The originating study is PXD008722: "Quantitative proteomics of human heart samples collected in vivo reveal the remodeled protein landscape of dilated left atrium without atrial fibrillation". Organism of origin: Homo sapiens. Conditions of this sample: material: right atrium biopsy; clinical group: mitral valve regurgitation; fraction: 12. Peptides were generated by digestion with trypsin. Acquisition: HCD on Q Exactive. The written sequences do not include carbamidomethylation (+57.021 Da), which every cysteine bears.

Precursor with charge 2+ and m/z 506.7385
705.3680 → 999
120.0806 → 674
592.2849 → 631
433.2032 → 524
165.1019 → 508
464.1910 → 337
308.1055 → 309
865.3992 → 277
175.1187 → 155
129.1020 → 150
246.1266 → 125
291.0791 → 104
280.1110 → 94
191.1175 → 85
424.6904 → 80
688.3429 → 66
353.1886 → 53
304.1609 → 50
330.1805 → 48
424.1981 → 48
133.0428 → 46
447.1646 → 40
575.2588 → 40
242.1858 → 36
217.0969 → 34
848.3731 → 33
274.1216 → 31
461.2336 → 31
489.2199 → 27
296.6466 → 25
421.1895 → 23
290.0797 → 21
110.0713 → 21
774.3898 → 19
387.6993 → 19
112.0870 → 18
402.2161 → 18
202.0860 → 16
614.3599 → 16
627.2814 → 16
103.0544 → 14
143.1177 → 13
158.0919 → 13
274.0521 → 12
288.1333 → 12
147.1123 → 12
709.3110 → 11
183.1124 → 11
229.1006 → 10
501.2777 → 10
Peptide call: FCLKCER, confident
PTMs: only the fixed ones
Mass error: -0.6 ppm
Intensity explained: 80%
Backbone bonds with an ion: 6 of 6
Measured neutral mass: 1011.462 Da
Residues the ladder does not order: none
Ions assigned:
112.0870  imm R-NH3
120.0806  imm F
133.0428  imm C(cam)
158.0919  y1-NH3
175.1187  y1
242.1858  internal LK
246.1266  internal CL-CO
274.1216  internal CL
280.1110  a2
288.1333  y4-NH3 2+
290.0797  internal CE
296.6466  y4 2+
304.1609  y2
308.1055  b2
353.1886  y5 2+
402.2161  internal CLK
421.1895  b3
424.1981  y6-H2O 2+
424.6904  y6-NH3 2+
433.2032  y6 2+
447.1646  y3-NH3
464.1910  y3
575.2588  y4-NH3
592.2849  y4
688.3429  y5-NH3
705.3680  y5
709.3110  b5
848.3731  y6-NH3
865.3992  y6